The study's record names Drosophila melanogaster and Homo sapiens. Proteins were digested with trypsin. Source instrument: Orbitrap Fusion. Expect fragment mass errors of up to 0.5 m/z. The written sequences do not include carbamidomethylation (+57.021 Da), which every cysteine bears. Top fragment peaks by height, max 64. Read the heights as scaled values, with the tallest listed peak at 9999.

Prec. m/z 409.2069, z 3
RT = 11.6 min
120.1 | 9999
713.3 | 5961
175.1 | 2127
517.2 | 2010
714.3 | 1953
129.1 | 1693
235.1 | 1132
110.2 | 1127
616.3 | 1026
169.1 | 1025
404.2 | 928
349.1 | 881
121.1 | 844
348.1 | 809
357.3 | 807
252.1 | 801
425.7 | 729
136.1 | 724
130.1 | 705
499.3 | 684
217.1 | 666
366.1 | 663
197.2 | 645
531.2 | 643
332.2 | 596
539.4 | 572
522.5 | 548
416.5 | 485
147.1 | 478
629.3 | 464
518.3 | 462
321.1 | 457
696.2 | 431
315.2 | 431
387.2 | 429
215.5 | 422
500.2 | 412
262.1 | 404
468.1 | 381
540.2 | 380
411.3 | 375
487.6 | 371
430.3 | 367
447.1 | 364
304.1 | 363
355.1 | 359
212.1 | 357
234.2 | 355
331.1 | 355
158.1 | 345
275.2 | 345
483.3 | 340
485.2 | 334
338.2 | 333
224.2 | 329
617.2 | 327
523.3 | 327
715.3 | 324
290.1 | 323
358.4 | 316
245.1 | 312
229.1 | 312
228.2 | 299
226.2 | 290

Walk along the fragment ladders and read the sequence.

With m/z 409.2069 and charge 3+, the precursor has a neutral mass of 1224.599 Da.

Series: y; read from: C-terminus; start: water plus a proton (19.018):
y1 175.1: +156.1 = R
y2 290.1: +115.0 = D
y3 404.2: +114.1 = N
y4 517.2: +113.0 = L/I
y5 616.3: +99.1 = V
y6 713.3: +97.0 = P
The whole peptide (MH+) lies 512.3 above the last y ion, matching residues left unassigned

So far the sequence reads <gap 512.3>PVLNDR, with masses in place of the unread parts. L stands for leucine or isoleucine, which have the same mass.

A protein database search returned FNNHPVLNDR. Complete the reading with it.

512.3 = FNNH (calculated 512.213)
Whole peptide: calculated 1224.600 Da, measured 1224.599.

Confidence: confident, 99%
Peak labels: 175.1: y1 +R | 290.1: y2 +D | 404.2: y3 +N | 517.2: y4 +L | 616.3: y5 +V | 713.3: y6 +P | 357.3: y6^2+ | 425.7: y7^2+ +H | 262.1: b2 +FN | 355.1: b6^2+ | 245.1: b2-NH3 | 348.1: a3 | 120.1: immonium F | 518.3: y4 isotope | 617.2: y5 isotope | 714.3: y6 isotope